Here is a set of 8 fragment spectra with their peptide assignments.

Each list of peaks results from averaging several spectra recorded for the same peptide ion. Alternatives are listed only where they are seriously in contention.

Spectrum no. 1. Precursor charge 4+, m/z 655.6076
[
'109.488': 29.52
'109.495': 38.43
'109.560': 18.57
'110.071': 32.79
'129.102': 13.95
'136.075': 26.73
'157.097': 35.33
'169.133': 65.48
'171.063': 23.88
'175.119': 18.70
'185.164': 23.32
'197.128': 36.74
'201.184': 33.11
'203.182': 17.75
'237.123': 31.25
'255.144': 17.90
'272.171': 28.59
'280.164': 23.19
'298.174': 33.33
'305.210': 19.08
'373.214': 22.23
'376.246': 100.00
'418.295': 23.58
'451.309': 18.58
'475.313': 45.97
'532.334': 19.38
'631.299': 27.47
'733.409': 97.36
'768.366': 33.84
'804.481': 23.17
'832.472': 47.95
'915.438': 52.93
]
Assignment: [iTRAQ8plex]-AVGGSGVLVSPVTYIFHEETPR (prob. 0.99)
Bonds covered: 11 of 21
Fragment assignments:
[
'109.488': 29.52 = none
'109.495': 38.43 = none
'109.560': 18.57 = none
'110.071': 32.79 = immonium H
'129.102': 13.95 = internal-VG-CO
'136.075': 26.73 = immonium Y
'157.097': 35.33 = internal-VG
'169.133': 65.48 = internal-PV-CO
'171.063': 23.88 = none
'175.119': 18.70 = y1
'185.164': 23.32 = none
'197.128': 36.74 = internal-PV
'201.184': 33.11 = none
'203.182': 17.75 = none
'237.123': 31.25 = none
'255.144': 17.90 = y2-NH3
'272.171': 28.59 = y2
'280.164': 23.19 = internal-PVT-H2O
'298.174': 33.33 = internal-PVT
'305.210': 19.08 = whole tag
'373.214': 22.23 = y3
'376.246': 100.00 = b1
'418.295': 23.58 = none
'451.309': 18.58 = none
'475.313': 45.97 = b2
'532.334': 19.38 = b3
'631.299': 27.47 = y5
'733.409': 97.36 = b6
'768.366': 33.84 = y6
'804.481': 23.17 = a7
'832.472': 47.95 = b7
'915.438': 52.93 = y7
]

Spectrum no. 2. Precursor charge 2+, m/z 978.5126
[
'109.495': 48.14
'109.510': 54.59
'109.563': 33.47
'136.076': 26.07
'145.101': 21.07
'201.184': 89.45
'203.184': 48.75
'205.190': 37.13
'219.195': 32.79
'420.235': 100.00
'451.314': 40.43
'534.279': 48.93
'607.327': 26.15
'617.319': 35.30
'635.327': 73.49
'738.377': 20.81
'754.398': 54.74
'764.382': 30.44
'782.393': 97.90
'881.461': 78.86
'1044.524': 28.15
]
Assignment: [iTRAQ8plex]-DNTFVYMC[Carbamidomethyl]GLK[iTRAQ8plex] (prob. 0.99)
Bonds covered: 7 of 10
Fragment assignments:
[
'109.495': 48.14 = none
'109.510': 54.59 = none
'109.563': 33.47 = none
'136.076': 26.07 = immonium Y
'145.101': 21.07 = none
'201.184': 89.45 = none
'203.184': 48.75 = none
'205.190': 37.13 = none
'219.195': 32.79 = none
'420.235': 100.00 = b1
'451.314': 40.43 = y1
'534.279': 48.93 = b2
'607.327': 26.15 = a3
'617.319': 35.30 = b3-H2O
'635.327': 73.49 = b3
'738.377': 20.81 = none
'754.398': 54.74 = a4
'764.382': 30.44 = b4-H2O
'782.393': 97.90 = b4
'881.461': 78.86 = b5
'1044.524': 28.15 = b6
]

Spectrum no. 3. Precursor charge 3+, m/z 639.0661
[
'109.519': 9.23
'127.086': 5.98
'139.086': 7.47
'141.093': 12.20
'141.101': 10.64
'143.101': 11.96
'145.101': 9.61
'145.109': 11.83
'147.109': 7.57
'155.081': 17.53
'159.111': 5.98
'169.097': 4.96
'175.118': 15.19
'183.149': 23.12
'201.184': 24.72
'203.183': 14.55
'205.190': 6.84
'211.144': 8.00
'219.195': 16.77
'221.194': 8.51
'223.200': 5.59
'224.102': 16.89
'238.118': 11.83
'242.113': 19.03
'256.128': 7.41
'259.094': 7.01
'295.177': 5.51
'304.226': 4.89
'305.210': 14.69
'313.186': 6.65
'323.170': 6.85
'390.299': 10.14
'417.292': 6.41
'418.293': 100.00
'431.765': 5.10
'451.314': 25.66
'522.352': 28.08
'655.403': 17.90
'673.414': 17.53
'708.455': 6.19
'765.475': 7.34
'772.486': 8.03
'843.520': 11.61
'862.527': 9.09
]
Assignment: [iTRAQ8plex]-IPGTVAPLPGSVAK[iTRAQ8plex] (prob. 0.99)
Bonds covered: 9 of 13
Fragment assignments:
[
'109.519': 9.23 = none
'127.086': 5.98 = internal-PG-CO
'139.086': 7.47 = none
'141.093': 12.20 = none
'141.101': 10.64 = internal-AP-CO
'143.101': 11.96 = none
'145.101': 9.61 = none
'145.109': 11.83 = none
'147.109': 7.57 = none
'155.081': 17.53 = internal-PG
'159.111': 5.98 = none
'169.097': 4.96 = internal-AP
'175.118': 15.19 = none
'183.149': 23.12 = internal-PL-CO
'201.184': 24.72 = none
'203.183': 14.55 = none
'205.190': 6.84 = none
'211.144': 8.00 = internal-PL
'219.195': 16.77 = none
'221.194': 8.51 = none
'223.200': 5.59 = none
'224.102': 16.89 = internal-PGS-H2O
'238.118': 11.83 = internal-PGT-H2O
'242.113': 19.03 = internal-PGS
'256.128': 7.41 = internal-PGT
'259.094': 7.01 = none
'295.177': 5.51 = none
'304.226': 4.89 = none
'305.210': 14.69 = whole tag
'313.186': 6.65 = none
'323.170': 6.85 = none
'390.299': 10.14 = a1
'417.292': 6.41 = none
'418.293': 100.00 = b1
'431.765': 5.10 = y6++
'451.314': 25.66 = y1
'522.352': 28.08 = y2
'655.403': 17.90 = b4-H2O
'673.414': 17.53 = b4
'708.455': 6.19 = y4
'765.475': 7.34 = y5
'772.486': 8.03 = b5
'843.520': 11.61 = b6
'862.527': 9.09 = y6
]

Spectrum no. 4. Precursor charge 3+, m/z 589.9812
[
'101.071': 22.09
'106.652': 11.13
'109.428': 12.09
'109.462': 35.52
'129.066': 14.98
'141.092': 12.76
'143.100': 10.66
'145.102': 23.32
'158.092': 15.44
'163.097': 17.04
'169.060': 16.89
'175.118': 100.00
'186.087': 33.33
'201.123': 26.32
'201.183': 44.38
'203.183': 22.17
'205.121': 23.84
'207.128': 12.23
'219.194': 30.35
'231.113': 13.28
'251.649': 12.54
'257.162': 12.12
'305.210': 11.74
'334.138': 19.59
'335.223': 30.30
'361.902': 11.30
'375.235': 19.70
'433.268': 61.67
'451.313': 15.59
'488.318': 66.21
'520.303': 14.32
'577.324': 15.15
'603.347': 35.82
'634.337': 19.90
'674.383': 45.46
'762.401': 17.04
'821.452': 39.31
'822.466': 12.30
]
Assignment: [iTRAQ8plex]-QSGGQGQFADITVR (prob. 0.99)
Bonds covered: 11 of 13
Fragment assignments:
[
'101.071': 22.09 = immonium Q
'106.652': 11.13 = none
'109.428': 12.09 = none
'109.462': 35.52 = none
'129.066': 14.98 = none
'141.092': 12.76 = none
'143.100': 10.66 = none
'145.102': 23.32 = none
'158.092': 15.44 = y1-NH3
'163.097': 17.04 = none
'169.060': 16.89 = none
'175.118': 100.00 = y1
'186.087': 33.33 = internal-GQ
'201.123': 26.32 = internal-TV
'201.183': 44.38 = none
'203.183': 22.17 = none
'205.121': 23.84 = none
'207.128': 12.23 = none
'219.194': 30.35 = none
'231.113': 13.28 = none
'251.649': 12.54 = none
'257.162': 12.12 = y2-NH3
'305.210': 11.74 = whole tag
'334.138': 19.59 = internal-FAD
'335.223': 30.30 = none
'361.902': 11.30 = none
'375.235': 19.70 = y3
'433.268': 61.67 = b1
'451.313': 15.59 = none
'488.318': 66.21 = y4
'520.303': 14.32 = b2
'577.324': 15.15 = b3
'603.347': 35.82 = y5
'634.337': 19.90 = b4
'674.383': 45.46 = y6
'762.401': 17.04 = b5
'821.452': 39.31 = y7
'822.466': 12.30 = y7 13C
]

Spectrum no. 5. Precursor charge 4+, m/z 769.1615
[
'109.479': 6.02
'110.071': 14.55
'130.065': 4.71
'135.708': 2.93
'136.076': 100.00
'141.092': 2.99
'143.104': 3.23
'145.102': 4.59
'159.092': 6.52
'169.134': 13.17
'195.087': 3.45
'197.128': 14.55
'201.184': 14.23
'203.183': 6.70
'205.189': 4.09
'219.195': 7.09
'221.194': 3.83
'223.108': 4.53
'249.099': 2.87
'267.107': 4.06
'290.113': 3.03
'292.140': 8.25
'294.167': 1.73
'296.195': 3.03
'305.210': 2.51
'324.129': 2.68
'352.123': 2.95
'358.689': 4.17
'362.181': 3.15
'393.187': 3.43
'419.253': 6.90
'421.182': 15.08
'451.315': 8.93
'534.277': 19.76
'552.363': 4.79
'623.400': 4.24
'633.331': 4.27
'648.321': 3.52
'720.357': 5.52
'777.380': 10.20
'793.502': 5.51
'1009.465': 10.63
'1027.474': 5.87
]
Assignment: [iTRAQ8plex]-NDWGYSYYPVVPGHEIVGIATK[iTRAQ8plex] (prob. 0.90)
Bonds covered: 9 of 21
Fragment assignments:
[
'109.479': 6.02 = none
'110.071': 14.55 = immonium H
'130.065': 4.71 = none
'135.708': 2.93 = none
'136.076': 100.00 = immonium Y
'141.092': 2.99 = none
'143.104': 3.23 = none
'145.102': 4.59 = none
'159.092': 6.52 = immonium W
'169.134': 13.17 = internal-PV-CO
'195.087': 3.45 = internal-GH
'197.128': 14.55 = internal-PV
'201.184': 14.23 = none
'203.183': 6.70 = none
'205.189': 4.09 = none
'219.195': 7.09 = none
'221.194': 3.83 = none
'223.108': 4.53 = none
'249.099': 2.87 = internal-HE-H2O
'267.107': 4.06 = internal-HE
'290.113': 3.03 = none
'292.140': 8.25 = internal-PGH
'294.167': 1.73 = none
'296.195': 3.03 = internal-PVV
'305.210': 2.51 = whole tag
'324.129': 2.68 = internal-GHE
'352.123': 2.95 = none
'358.689': 4.17 = none
'362.181': 3.15 = none
'393.187': 3.43 = none
'419.253': 6.90 = b1
'421.182': 15.08 = internal-PGHE
'451.315': 8.93 = y1
'534.277': 19.76 = b2
'552.363': 4.79 = y2
'623.400': 4.24 = y3
'633.331': 4.27 = internal-PGHEIV
'648.321': 3.52 = none
'720.357': 5.52 = b3
'777.380': 10.20 = b4
'793.502': 5.51 = y5
'1009.465': 10.63 = b6-H2O
'1027.474': 5.87 = b6
]

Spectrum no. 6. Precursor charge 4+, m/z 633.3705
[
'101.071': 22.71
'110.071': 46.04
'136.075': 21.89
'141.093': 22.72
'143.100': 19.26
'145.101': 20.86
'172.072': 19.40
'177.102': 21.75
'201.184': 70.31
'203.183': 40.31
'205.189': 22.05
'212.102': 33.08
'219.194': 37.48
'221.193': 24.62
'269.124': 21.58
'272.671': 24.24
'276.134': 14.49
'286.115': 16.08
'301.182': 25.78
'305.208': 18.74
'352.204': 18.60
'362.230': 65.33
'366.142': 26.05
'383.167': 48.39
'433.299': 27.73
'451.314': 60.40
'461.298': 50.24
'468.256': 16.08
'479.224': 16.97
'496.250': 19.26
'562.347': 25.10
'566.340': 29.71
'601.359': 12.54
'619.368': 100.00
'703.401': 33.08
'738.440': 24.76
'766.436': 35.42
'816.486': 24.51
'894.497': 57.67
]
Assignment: [iTRAQ8plex]-GVTGFQILPNGNIVLHDK[iTRAQ8plex] (prob. 0.99)
Bonds covered: 10 of 17
Fragment assignments:
[
'101.071': 22.71 = immonium Q
'110.071': 46.04 = immonium H
'136.075': 21.89 = none
'141.093': 22.72 = none
'143.100': 19.26 = none
'145.101': 20.86 = none
'172.072': 19.40 = internal-NG
'177.102': 21.75 = none
'201.184': 70.31 = none
'203.183': 40.31 = none
'205.189': 22.05 = none
'212.102': 33.08 = internal-PN
'219.194': 37.48 = none
'221.193': 24.62 = none
'269.124': 21.58 = internal-PNG
'272.671': 24.24 = none
'276.134': 14.49 = internal-FQ
'286.115': 16.08 = internal-NGN
'301.182': 25.78 = none
'305.208': 18.74 = whole tag
'352.204': 18.60 = y3++
'362.230': 65.33 = b1
'366.142': 26.05 = none
'383.167': 48.39 = internal-PNGN
'433.299': 27.73 = a2
'451.314': 60.40 = y1
'461.298': 50.24 = b2
'468.256': 16.08 = none
'479.224': 16.97 = none
'496.250': 19.26 = internal-PNGNI
'562.347': 25.10 = b3
'566.340': 29.71 = y2
'601.359': 12.54 = b4-H2O
'619.368': 100.00 = b4
'703.401': 33.08 = y3
'738.440': 24.76 = a5
'766.436': 35.42 = b5
'816.486': 24.51 = y4
'894.497': 57.67 = b6
]

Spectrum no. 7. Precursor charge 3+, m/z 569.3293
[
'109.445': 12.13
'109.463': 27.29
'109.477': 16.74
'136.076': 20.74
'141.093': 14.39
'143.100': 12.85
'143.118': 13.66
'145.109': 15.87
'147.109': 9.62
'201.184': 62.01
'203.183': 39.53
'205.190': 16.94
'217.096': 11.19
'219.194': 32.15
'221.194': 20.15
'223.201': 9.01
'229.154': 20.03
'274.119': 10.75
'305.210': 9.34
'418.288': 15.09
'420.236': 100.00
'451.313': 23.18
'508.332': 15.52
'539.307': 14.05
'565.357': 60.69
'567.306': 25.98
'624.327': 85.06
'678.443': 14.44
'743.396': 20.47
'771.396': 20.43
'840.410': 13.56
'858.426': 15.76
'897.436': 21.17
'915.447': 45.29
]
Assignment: [iTRAQ8plex]-DFGFSGILGGK[iTRAQ8plex] (prob. 0.99)
Bonds covered: 10 of 10
Fragment assignments:
[
'109.445': 12.13 = none
'109.463': 27.29 = none
'109.477': 16.74 = none
'136.076': 20.74 = none
'141.093': 14.39 = none
'143.100': 12.85 = none
'143.118': 13.66 = none
'145.109': 15.87 = none
'147.109': 9.62 = none
'201.184': 62.01 = none
'203.183': 39.53 = none
'205.190': 16.94 = none
'217.096': 11.19 = none
'219.194': 32.15 = none
'221.194': 20.15 = none
'223.201': 9.01 = none
'229.154': 20.03 = none
'274.119': 10.75 = none
'305.210': 9.34 = whole tag
'418.288': 15.09 = none
'420.236': 100.00 = b1
'451.313': 23.18 = y1
'508.332': 15.52 = y2
'539.307': 14.05 = a2
'565.357': 60.69 = y3
'567.306': 25.98 = b2
'624.327': 85.06 = b3
'678.443': 14.44 = y4
'743.396': 20.47 = a4
'771.396': 20.43 = b4
'840.410': 13.56 = b5-H2O
'858.426': 15.76 = b5
'897.436': 21.17 = b6-H2O
'915.447': 45.29 = b6
]

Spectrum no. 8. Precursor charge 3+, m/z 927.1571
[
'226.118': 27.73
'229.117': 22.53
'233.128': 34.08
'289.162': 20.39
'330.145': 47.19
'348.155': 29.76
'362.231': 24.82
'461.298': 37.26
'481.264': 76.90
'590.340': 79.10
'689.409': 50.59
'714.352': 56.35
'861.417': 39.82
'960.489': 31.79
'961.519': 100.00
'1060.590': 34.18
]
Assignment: [iTRAQ8plex]-GVEVTNGVVEAPYSIVFPQAENR (prob. 0.90)
Bonds covered: 10 of 22
Fragment assignments:
[
'226.118': 27.73 = internal-PQ
'229.117': 22.53 = internal-VE
'233.128': 34.08 = none
'289.162': 20.39 = y2
'330.145': 47.19 = internal-PYS-H2O
'348.155': 29.76 = internal-PYS
'362.231': 24.82 = b1
'461.298': 37.26 = b2
'481.264': 76.90 = none
'590.340': 79.10 = b3
'689.409': 50.59 = b4
'714.352': 56.35 = y6
'861.417': 39.82 = y7
'960.489': 31.79 = y8
'961.519': 100.00 = b7
'1060.590': 34.18 = b8
]

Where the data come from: Sample source (organism): Arabidopsis thaliana. Fragmentation = HCD.